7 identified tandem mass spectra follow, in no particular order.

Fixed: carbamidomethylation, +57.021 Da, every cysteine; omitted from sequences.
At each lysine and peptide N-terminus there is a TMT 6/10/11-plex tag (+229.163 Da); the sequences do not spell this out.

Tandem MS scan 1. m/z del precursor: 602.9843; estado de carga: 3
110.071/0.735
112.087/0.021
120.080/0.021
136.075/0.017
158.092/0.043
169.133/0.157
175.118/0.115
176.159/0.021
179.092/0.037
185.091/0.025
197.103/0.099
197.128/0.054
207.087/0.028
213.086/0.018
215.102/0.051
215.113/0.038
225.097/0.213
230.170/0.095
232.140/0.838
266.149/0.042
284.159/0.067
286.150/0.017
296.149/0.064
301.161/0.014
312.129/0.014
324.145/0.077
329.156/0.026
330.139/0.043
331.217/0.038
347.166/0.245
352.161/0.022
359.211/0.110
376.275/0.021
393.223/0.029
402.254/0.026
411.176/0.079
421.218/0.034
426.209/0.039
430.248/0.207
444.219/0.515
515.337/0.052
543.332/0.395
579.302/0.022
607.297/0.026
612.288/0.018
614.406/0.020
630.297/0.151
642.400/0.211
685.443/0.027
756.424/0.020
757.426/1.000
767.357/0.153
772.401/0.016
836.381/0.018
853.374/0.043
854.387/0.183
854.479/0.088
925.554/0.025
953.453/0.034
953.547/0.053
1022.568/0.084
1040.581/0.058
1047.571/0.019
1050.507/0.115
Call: EALVDPVSHWPN[Deamidated]GR
Posterior probability: 99%
Other contenders: -
Precursor error: +2.6 ppm | Intensity explained: 95% | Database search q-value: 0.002 | Protein match: Metalloendopeptidase (NEMVEDRAFT_v1g172519, A7SNJ4) | Order taken from the database: none
Assigned peaks:
* 110.071 = immonium H
* 112.087 = immonium R-NH3
* 158.092 = y1-NH3
* 169.133 = internal PV-CO
* 175.118 = y1
* 185.091 = internal DP-CO
* 197.103 = internal SH-CO
* 197.128 = internal PV
* 207.087 = internal SH-H2O
* 213.086 = internal DP
* 215.102 = internal VD
* 215.113 = y2-NH3
* 225.097 = internal SH
* 230.170 = whole tag
* 232.140 = y2
* 266.149 = internal PVS-H2O
* 284.159 = internal PVS
* 296.149 = internal HW-CO
* 324.145 = internal HW
* 329.156 = y3-H2O
* 330.139 = y3-NH3
* 331.217 = a1
* 347.166 = y3
* 359.211 = b1
* 402.254 = a2
* 411.176 = internal SHW
* 421.218 = internal PVSH
* 426.209 = y4-H2O
* 430.248 = b2
* 444.219 = y4
* 515.337 = a3
* 543.332 = b3
* 607.297 = internal PVSHW
* 614.406 = a4
* 630.297 = y5
* 642.400 = b4
* 757.426 = b5
* 767.357 = y6
* 836.381 = y7-H2O
* 854.387 = y7
* 854.479 = b6
* 925.554 = a7
* 953.453 = y8
* 953.547 = b7
* 1022.568 = b8-H2O
* 1040.581 = b8
* 1050.507 = y9

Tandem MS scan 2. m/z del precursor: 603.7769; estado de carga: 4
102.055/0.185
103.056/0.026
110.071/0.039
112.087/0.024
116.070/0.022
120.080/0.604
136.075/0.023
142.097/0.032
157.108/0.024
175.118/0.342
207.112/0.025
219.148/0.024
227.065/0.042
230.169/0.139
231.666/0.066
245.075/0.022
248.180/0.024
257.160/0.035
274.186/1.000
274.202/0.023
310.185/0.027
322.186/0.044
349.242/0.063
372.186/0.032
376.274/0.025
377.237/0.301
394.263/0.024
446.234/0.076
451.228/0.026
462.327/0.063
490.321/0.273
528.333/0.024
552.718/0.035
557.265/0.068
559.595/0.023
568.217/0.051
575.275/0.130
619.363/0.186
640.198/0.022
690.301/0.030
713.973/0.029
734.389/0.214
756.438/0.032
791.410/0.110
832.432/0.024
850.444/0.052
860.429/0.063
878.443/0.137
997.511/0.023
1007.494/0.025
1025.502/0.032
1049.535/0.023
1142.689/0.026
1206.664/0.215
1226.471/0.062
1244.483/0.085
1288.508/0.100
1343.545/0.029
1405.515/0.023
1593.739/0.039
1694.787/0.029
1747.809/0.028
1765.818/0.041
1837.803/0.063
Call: FIEDGSFVPFQSTDEGDVR with a calcium ion in place of two protons (+37.947 Da); the site is not settled
Posterior probability: 90%
Other contenders: -
Protein match: Ig-like domain-containing protein (NEMVEDRAFT_v1g80763, A7RGM1)
Assigned peaks:
* 102.055 = immonium E
* 112.087 = immonium R-NH3
* 120.080 = immonium F
* 157.108 = y1-H2O
* 175.118 = y1
* 227.065 = internal ED-H2O
* 230.169 = whole tag
* 245.075 = internal ED
* 257.160 = y2-NH3
* 274.186 = y2
* 349.242 = a1
* 372.186 = y3-NH3
* 377.237 = b1
* 446.234 = y4
* 462.327 = a2
* 490.321 = b2
* 557.265 = y5-H2O
* 575.275 = y5
* 619.363 = b3
* 734.389 = b4
* 791.410 = b5
* 850.444 = a6
* 860.429 = b6-H2O
* 878.443 = b6
* 997.511 = a7
* 1007.494 = b7-H2O
* 1025.502 = b7
* 1288.508 = y11
* 1837.803 = b14

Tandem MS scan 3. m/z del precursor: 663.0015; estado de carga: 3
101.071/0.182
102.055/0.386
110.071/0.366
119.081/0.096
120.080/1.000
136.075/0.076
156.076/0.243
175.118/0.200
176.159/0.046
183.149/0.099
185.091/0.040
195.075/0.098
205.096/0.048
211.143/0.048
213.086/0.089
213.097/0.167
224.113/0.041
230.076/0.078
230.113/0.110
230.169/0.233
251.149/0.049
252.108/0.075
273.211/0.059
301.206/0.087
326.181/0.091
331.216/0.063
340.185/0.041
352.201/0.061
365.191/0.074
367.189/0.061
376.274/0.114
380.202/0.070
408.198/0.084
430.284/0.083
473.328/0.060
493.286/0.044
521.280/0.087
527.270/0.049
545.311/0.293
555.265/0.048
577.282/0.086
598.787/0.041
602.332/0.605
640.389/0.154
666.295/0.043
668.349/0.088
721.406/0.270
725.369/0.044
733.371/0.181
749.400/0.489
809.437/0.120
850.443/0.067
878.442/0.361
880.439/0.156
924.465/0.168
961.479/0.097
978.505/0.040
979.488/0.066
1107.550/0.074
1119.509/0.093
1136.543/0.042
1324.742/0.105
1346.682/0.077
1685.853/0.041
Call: TVDGFETQFGVNHLGH
Posterior probability: 99%
Other contenders: -
Precursor error: +1.4 ppm | Intensity explained: 70% | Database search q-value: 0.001 | Protein match: Retinol dehydrogenase 14 (NEMVEDRAFT_v1g172167, A7SMN3) | Cleavage: one end was not made by the enzyme | Order taken from the database: G10-V11, N12-H13
Assigned peaks:
* 101.071 = immonium Q
* 102.055 = immonium E
* 110.071 = immonium H
* 120.080 = immonium F
* 156.076 = y1
* 205.096 = internal GF
* 213.097 = y2
* 224.113 = internal NH-CO
* 230.113 = internal TQ
* 230.169 = whole tag
* 251.149 = internal HL
* 252.108 = internal NH
* 326.181 = y3
* 331.216 = b1
* 365.191 = internal NHL
* 367.189 = y7^2
* 408.198 = internal GVNH
* 430.284 = b2
* 545.311 = b3
* 577.282 = y5
* 602.332 = b4
* 721.406 = a5
* 733.371 = y7
* 749.400 = b5
* 850.443 = a6
* 878.442 = b6
* 880.439 = y8
* 961.479 = b7-H2O
* 979.488 = b7
* 1107.550 = b8

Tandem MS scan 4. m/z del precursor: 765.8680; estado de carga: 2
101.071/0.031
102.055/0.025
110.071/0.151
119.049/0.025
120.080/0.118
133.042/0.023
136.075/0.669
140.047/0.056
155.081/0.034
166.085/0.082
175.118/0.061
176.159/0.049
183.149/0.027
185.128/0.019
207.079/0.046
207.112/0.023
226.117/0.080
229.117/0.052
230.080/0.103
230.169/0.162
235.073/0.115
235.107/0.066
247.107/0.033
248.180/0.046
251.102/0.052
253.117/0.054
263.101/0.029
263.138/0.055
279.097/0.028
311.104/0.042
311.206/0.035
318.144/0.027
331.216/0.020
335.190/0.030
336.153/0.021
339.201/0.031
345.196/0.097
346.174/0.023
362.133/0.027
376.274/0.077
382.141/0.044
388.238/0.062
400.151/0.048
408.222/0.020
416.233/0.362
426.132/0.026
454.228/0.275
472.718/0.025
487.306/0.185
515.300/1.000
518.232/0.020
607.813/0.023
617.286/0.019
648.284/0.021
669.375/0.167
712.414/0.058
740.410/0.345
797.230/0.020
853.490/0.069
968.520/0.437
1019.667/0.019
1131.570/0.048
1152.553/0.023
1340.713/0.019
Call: DAVPGALDYM[Oxidation]SF
Posterior probability: 99%
Other contenders: -
Precursor error: -3.9 ppm | Intensity explained: 80% | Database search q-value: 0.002 | Cleavage: one end was not made by the enzyme | Order taken from the database: P4-G5
Assigned peaks:
* 120.080 = immonium F
* 136.075 = immonium Y
* 155.081 = internal PG
* 166.085 = y1
* 185.128 = internal AL
* 207.079 = internal M[Oxidation]S-CO
* 226.117 = internal PGA
* 229.117 = internal LD
* 230.169 = whole tag
* 235.073 = internal M[Oxidation]S
* 235.107 = y2-H2O
* 251.102 = internal DY-CO
* 253.117 = y2
* 279.097 = internal DY
* 311.104 = internal YM[Oxidation]
* 336.153 = y3-CH4SO
* 339.201 = internal PGAL
* 345.196 = b1
* 382.141 = y3-H2O
* 388.238 = a2
* 400.151 = y3
* 416.233 = b2
* 426.132 = internal DYM[Oxidation]
* 454.228 = internal PGALD
* 487.306 = a3
* 515.300 = b3
* 617.286 = internal PGALDY
* 669.375 = b5
* 712.414 = a6
* 740.410 = b6
* 853.490 = b7
* 968.520 = b8

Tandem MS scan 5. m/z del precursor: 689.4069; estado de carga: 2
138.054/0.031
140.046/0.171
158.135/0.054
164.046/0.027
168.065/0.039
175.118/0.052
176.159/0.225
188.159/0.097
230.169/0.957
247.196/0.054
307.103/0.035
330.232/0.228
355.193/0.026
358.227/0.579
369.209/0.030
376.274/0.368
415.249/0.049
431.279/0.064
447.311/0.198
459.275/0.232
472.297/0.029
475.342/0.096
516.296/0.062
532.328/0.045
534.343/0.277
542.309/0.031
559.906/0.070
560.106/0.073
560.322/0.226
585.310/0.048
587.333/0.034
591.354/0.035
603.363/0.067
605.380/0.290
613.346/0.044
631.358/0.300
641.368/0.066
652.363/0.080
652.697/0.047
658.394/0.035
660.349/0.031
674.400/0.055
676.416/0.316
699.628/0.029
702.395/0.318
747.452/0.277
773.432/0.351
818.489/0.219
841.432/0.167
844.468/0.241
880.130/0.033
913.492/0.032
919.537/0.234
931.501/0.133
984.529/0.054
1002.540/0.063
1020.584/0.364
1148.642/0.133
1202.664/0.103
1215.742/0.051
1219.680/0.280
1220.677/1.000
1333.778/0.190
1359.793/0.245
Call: QTTAAAASAK
Posterior probability: 99%
Other contenders: -
Precursor error: -2.7 ppm | Intensity explained: 63% | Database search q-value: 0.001 | Protein match: enoyl-CoA hydratase (NEMVEDRAFT_v1g189124, A7SF39) | Cleavage: one end was not made by the enzyme | Order taken from the database: none
Assigned peaks:
* 230.169 = whole tag
* 330.232 = a1
* 358.227 = b1
* 376.274 = y1
* 431.279 = a2
* 447.311 = y2
* 459.275 = b2
* 532.328 = a3
* 534.343 = y3
* 542.309 = b3-H2O
* 560.322 = b3
* 603.363 = a4
* 605.380 = y4
* 613.346 = b4-H2O
* 631.358 = b4
* 674.400 = a5
* 676.416 = y5
* 702.395 = b5
* 747.452 = y6
* 773.432 = b6
* 818.489 = y7
* 844.468 = b7
* 913.492 = b8-H2O
* 919.537 = y8
* 931.501 = b8
* 984.529 = b9-H2O
* 1002.540 = b9
* 1020.584 = y9

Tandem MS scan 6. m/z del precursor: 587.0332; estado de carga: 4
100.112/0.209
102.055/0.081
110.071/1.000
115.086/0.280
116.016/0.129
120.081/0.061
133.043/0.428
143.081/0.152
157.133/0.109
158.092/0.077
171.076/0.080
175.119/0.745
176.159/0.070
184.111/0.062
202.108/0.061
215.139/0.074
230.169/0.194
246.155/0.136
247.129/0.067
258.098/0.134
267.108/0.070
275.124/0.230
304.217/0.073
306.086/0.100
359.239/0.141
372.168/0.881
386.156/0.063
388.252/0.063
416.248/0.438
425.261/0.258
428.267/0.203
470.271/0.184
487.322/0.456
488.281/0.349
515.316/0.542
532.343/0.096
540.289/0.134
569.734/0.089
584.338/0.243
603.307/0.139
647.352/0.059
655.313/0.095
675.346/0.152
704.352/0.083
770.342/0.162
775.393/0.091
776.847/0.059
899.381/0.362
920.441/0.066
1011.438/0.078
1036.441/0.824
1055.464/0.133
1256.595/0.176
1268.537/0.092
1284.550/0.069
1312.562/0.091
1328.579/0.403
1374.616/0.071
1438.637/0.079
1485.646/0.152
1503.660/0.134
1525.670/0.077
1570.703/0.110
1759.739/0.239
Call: WVCTSGLAADLEATDEIAR, carrying a potassium ion in place of a proton (+37.956 Da) at an undetermined site
Posterior probability: 90%
Other contenders: -
Protein match: Urocanate hydratase (NEMVEDRAFT_v1g239590, A7RNH9)
Assigned peaks:
* 102.055 = immonium E
* 133.043 = immonium C(cam)
* 158.092 = y1-NH3
* 175.119 = y1
* 230.169 = whole tag
* 246.155 = y2
* 359.239 = y3
* 388.252 = a1
* 416.248 = b1
* 470.271 = y4-H2O
* 487.322 = a2
* 488.281 = y4
* 515.316 = b2
* 603.307 = y5
* 647.352 = a3
* 675.346 = b3
* 704.352 = y6
* 775.393 = y7
* 776.847 = y15-NH3^2
* 920.441 = b6
* 1312.562 = y12
* 1328.579 = b10
* 1570.703 = b12

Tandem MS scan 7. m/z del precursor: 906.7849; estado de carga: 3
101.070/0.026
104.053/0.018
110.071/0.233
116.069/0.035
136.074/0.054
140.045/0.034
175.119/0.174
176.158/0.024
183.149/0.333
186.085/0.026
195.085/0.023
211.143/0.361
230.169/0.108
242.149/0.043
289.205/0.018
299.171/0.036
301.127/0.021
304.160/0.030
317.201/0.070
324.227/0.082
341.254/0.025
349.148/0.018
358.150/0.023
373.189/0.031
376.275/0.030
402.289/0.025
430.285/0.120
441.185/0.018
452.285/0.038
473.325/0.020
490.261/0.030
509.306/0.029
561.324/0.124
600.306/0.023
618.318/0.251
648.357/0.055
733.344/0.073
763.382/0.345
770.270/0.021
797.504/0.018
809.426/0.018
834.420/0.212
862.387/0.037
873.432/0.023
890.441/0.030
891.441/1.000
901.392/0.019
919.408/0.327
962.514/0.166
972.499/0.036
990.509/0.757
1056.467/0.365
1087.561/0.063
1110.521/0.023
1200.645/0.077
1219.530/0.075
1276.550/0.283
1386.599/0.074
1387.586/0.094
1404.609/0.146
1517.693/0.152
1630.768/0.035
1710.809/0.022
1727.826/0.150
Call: SIMSDAGVPIIQGYHGEDQSVER picked at isotope +1
Posterior probability: 99%
Other contenders: -
Intensity explained: 95% | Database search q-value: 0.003 | Protein match: Methylcrotonoyl-CoA carboxylase subunit alpha, mitochondrial (NEMVEDRAFT_v1g162924, A7RUP0) | Order taken from the database: S20-V21
Assigned peaks:
* 101.070 = immonium Q
* 104.053 = immonium M
* 110.071 = immonium H
* 136.074 = immonium Y
* 175.119 = y1
* 183.149 = internal PI-CO
* 186.085 = internal QG
* 195.085 = internal HG
* 211.143 = internal PI
* 230.169 = whole tag
* 242.149 = internal IQ
* 289.205 = a1
* 299.171 = internal IQG
* 301.127 = internal YH
* 304.160 = y2
* 317.201 = b1
* 324.227 = internal PII
* 349.148 = internal QGY
* 358.150 = internal GYH
* 402.289 = a2
* 430.285 = b2
* 452.285 = internal PIIQ
* 490.261 = y4
* 509.306 = internal PIIQG
* 561.324 = b3
* 600.306 = y5-H2O
* 618.318 = y5
* 648.357 = b4
* 733.344 = y6
* 763.382 = b5
* 834.420 = b6
* 862.387 = y7
* 873.432 = b7-H2O
* 891.441 = b7
* 901.392 = y8-H2O
* 919.408 = y8
* 962.514 = a8
* 972.499 = b8-H2O
* 990.509 = b8
* 1056.467 = y9
* 1087.561 = b9
* 1200.645 = b10
* 1219.530 = y10
* 1276.550 = y11
* 1386.599 = y12-H2O
* 1387.586 = y12-NH3
* 1404.609 = y12
* 1517.693 = y13
* 1630.768 = y14
* 1710.809 = y15-NH3
* 1727.826 = y15

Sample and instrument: Sampled organism(s): Nematostella vectensis. Cleavage enzyme: trypsin. The instrument in this experiment was Q Exactive.